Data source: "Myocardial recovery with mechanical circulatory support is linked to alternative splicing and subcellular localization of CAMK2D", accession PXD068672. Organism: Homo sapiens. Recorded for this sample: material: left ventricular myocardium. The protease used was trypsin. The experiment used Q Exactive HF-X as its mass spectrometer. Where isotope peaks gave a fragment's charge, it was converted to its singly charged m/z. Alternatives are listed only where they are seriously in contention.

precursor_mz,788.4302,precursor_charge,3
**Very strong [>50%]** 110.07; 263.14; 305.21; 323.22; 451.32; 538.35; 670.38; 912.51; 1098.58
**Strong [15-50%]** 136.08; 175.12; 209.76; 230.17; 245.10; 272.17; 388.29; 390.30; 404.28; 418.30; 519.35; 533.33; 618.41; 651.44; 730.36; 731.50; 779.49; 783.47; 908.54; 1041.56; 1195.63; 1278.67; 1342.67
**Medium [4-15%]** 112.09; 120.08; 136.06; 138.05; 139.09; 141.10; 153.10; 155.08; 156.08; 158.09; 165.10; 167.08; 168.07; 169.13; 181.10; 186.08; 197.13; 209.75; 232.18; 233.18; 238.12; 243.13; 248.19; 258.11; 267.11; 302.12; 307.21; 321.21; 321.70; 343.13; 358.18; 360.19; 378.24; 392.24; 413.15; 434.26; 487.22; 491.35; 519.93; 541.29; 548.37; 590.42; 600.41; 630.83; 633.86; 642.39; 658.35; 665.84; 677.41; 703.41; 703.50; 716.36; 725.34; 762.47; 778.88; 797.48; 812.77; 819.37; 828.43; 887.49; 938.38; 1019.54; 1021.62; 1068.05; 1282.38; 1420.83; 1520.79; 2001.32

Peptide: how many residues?
It has 15 residues.

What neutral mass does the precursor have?
That works out to 2362.269 Da: (m/z − 1.00728) × 3.

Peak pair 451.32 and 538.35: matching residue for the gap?
Spacing 87.03 -> serine (S), residue mass 87.03.

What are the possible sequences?
[+304.2071]-VEHLEEGPM[+15.9949]IEQLSK[+304.2071] (prob. 99%)

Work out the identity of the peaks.
670.38 b3 | 451.32 y1 | 538.35 y2 | 110.07 imm(H) | 912.51 b5 | 1098.58 b7 | 305.21 intact tag | 1195.63 b8 | 1342.67 b9 | 1041.56 b6 | 651.44 y3 | 533.33 b2 | 1278.67 b9-CH4SO | 783.47 b4 | 779.49 y4 | 908.54 y5 | 404.28 b1 | 245.10 internal PM[+15.9949] | 392.24 b4^2 | 1520.79 b11-CH4SO | 642.39 a3 | 267.11 internal EH | 155.08 internal GP | 243.13 internal LE | 762.47 y4-NH3 | 302.12 internal GPM[+15.9949] | 258.11 internal EQ | 1021.62 y6 | 358.18 internal PM[+15.9949]I | 487.22 internal PM[+15.9949]IE

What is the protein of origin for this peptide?
Large ribosomal subunit protein mL42 (MRPL42, Q9Y6G3), residues 100 to 114.

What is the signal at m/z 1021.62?
For m/z 1021.62, the assignment is y6: the last 6 residues (IEQLSK), charge 1+.

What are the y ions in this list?
y1, y2, y3, y4, y5 and y6.